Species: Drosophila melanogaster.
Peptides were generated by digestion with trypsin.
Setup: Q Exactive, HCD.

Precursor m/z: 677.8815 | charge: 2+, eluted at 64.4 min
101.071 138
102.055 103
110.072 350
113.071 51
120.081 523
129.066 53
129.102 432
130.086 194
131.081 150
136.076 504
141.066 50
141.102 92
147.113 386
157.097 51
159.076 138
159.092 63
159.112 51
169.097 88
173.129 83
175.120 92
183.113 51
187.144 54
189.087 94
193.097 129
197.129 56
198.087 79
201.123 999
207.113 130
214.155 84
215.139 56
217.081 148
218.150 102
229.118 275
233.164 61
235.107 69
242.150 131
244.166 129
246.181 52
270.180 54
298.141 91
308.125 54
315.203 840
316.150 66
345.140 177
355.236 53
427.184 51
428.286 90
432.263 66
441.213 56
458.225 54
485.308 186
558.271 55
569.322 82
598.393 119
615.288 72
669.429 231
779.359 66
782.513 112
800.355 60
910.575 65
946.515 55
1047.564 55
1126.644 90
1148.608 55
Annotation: 147.113 [y(1) +K], 218.150 [y(2) +A], 315.203 [y(3) +P], 428.286 [y(4) +L], 485.308 [y(5) +G], 598.393 [y(6) +L], 669.429 [y(7) +A], 782.513 [y(8) +I], 910.575 [y(9) +Q], 1126.644 [y(11) +SE], 229.118 [b(2) +DI], 316.150 [b(3) +S], 129.102 [y(1)-H2O], 130.086 [y(1)-NH3], 298.141 [b(3)-H2O], 427.184 [b(4)-H2O], 201.123 [a(2)], 141.102 [PA-CO internal], 169.097 [PA internal], 189.087 [SE-CO internal], 214.155 [QI-CO internal], 217.081 [SE internal], 242.150 [QI internal], 345.140 [SEQ internal], 355.236 [IALG internal], 458.225 [ISEQ internal], 101.071 [imm. Q], 102.055 [imm. E]
ID: DISEQIALGLPAK (99%)
PTMs: none
Calculated mass: 1353.7504 Da
Error: -1.4 ppm
Share of listed intensity explained: 59%
Organism: Drosophila melanogaster